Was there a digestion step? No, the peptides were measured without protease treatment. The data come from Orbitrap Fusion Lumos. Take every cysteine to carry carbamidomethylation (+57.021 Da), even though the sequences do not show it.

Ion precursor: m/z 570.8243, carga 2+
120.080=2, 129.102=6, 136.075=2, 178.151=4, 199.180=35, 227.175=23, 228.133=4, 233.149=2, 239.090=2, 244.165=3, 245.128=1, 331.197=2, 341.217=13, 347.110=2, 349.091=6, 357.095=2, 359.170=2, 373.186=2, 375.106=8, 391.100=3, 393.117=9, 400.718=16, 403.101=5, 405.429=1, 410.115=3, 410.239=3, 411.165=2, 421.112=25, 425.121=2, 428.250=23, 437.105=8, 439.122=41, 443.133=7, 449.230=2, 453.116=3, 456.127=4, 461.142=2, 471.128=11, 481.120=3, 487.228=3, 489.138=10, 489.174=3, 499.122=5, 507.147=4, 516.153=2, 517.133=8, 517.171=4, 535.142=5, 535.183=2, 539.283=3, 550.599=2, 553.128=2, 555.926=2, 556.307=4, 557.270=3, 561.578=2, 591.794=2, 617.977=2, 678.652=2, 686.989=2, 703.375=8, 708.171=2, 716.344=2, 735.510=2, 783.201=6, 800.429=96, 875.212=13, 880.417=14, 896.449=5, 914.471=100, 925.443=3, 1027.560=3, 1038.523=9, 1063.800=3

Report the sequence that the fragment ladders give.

The 2+ precursor ion, m/z 570.8243, has neutral mass 1139.634 Da.

The y ladder begins at 19.018 (water plus a proton) and is read from the C-terminus:
y2 244.165: +225.147 = possibly K + P (order not shown)
y3 331.197: +87.032 = S
y4 428.250: +97.053 = P
y5 556.307: +128.057 = Q
y6 703.375: +147.068 = F
y7 800.429: +97.054 = P
y8 914.471: +114.042 = N
y9 1027.560: +113.089 = L/I
From the final y ion to the full peptide (MH+): 113.08 = L/I

b-ion ladder, read starting at the N-terminus, from a single proton (1.007):
b2 227.175: +226.168 = maybe L/I + L/I
b3 341.217: +114.042 = N

Combined: LLNPFQPS<gap 225.147>. These steps give only the mass of each gap. Leu and Ile weigh the same, so both are written L.

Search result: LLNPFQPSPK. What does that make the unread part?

Gap 225.147 -> PK (225.148)
Whole peptide: calculated 1139.634 Da, measured 1139.634.

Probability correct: 99%
Peak assignments: {"120.080": "imm. F", "129.102": "y_1-H2O", "199.180": "a_2", "227.175": "b_2", "228.133": "internal-LN", "244.165": "y_2", "245.128": "internal-PF", "331.197": "y_3", "341.217": "b_3", "359.170": "internal-NPF", "373.186": "internal-PFQ", "400.718": "y_7++", "410.239": "y_4-H2O", "428.250": "y_4", "449.230": "y_8-NH3++", "487.228": "internal-NPFQ", "539.283": "y_5-NH3", "556.307": "y_5", "557.270": "internal-PFQPS", "703.375": "y_6", "800.429": "y_7", "914.471": "y_8", "1027.560": "y_9"}